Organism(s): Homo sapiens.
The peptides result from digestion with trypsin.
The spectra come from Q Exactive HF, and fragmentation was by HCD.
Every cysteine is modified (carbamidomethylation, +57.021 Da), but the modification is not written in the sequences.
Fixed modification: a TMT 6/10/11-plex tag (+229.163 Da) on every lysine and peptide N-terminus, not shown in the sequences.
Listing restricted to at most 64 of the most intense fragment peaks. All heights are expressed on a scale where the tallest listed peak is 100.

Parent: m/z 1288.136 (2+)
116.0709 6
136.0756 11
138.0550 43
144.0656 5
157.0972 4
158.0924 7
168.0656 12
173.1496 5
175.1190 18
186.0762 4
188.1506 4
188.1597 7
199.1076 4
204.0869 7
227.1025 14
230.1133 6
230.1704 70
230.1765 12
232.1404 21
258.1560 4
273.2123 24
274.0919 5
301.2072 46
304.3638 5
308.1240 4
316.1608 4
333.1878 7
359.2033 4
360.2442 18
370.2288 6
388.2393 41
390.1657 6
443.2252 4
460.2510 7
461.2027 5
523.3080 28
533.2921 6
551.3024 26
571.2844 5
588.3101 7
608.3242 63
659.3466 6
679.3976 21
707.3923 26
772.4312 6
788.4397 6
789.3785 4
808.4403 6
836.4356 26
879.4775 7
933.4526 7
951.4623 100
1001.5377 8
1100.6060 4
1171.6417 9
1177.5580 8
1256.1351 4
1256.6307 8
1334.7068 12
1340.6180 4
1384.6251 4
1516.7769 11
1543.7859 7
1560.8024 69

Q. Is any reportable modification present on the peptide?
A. Yes. On the peptide: oxidation on M20.

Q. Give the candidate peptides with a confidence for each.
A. ASYGVEDPEYAVTQLAQTTM[Oxidation]R
Estimated confidence: 99%

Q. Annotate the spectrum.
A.
immonium Y	136.0756
GV internal	157.0972
y1-NH3	158.0924
y1	175.1190
PE-CO internal	199.1076
PE internal	227.1025
TQ internal	230.1133
cleaved tag	230.1704
y2-CH4SO	258.1560
a1	273.2123
b1	301.2072
SYG internal	308.1240
y3-CH4SO	359.2033
a2	360.2442
b2-H2O	370.2288
b2	388.2393
PEY internal	390.1657
y4-CH4SO	460.2510
PEYA internal	461.2027
a3	523.3080
b3-H2O	533.2921
b3	551.3024
y5-CH4SO	588.3101
b4	608.3242
y6-CH4SO	659.3466
a5	679.3976
b5	707.3923
y7-CH4SO	772.4312
a6	808.4403
b6	836.4356
b7-H2O	933.4526
b7	951.4623
y9-CH4SO	1001.5377
y10-CH4SO	1100.6060
y11-CH4SO	1171.6417
b9	1177.5580
parent-CH4SO²⁺	1256.1351
parent-CH4SO²⁺ isotope	1256.6307
y12-CH4SO	1334.7068
b10	1340.6180
y14-CH4SO	1560.8024

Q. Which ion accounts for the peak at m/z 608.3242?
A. The signal at m/z 608.3242 is annotated b4: the first 4 residues (ASYG), charge 1+.

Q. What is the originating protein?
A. Stomatin-like protein 2, mitochondrial (STOML2, Q9UJZ1), residues 115 to 135.

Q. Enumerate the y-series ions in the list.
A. y1.